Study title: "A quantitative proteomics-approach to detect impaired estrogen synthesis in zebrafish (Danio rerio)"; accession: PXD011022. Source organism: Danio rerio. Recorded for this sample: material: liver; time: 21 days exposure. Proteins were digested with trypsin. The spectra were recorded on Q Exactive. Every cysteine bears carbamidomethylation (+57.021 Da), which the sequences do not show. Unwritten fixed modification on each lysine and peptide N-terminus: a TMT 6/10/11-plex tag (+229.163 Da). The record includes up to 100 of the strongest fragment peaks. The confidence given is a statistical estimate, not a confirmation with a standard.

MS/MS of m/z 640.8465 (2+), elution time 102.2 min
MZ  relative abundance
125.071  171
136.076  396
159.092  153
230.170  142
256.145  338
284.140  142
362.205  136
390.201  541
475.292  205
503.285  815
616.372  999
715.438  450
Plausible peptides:
* CLIVYPWT (0.95)
Modifications: only the fixed ones
Calculated mass: 1279.6838 Da
Bond coverage: 4 of 7
Specificity: one end was not made by the enzyme
Stretches of unproven order: Y5-T8
Labelled peaks:
390.20 → b1 +C
503.29 → b2 +L
616.37 → b3 +I
715.44 → b4 +V
362.21 → a1
475.29 → a2
256.15 → int PW-CO
284.14 → int PW
136.08 → Imm-Y
159.09 → Imm-W
230.17 → cleaved tag